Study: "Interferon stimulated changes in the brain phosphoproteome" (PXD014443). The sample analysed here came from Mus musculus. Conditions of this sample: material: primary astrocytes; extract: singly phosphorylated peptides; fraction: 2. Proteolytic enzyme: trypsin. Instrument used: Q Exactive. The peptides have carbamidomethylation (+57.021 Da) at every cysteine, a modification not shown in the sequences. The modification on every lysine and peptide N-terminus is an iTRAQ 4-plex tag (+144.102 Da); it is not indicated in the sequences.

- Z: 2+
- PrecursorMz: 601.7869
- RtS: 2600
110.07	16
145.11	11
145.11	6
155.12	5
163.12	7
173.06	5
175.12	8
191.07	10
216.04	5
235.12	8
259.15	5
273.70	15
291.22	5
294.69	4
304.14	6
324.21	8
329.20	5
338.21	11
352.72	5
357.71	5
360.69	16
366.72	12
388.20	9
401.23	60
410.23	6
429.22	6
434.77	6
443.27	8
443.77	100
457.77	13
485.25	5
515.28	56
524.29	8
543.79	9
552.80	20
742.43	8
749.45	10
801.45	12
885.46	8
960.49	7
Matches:
* NKGSGS[Phospho]LDG [more likely than not, 70%]
* NKGS[Phospho]GSLDG [less likely, 30%]
Positional isomers that this scan does not fully resolve.
Protein's organism: Mus musculus
Precursor neutral mass: 1201.559 Da
Ions assigned, assuming the first:
whole tag: 145.11
y2-H2O+: 173.06
y2+: 191.07
b1+: 259.15
b4-H2O++: 329.20
b4++: 338.21
b5-H2O++: 357.71
b5++: 366.72
b6-H3PO4++: 401.23
b7-H3PO4++: 457.77
b8-H3PO4++: 515.28
precursor-H3PO4++: 552.80
b6-H3PO4+: 801.45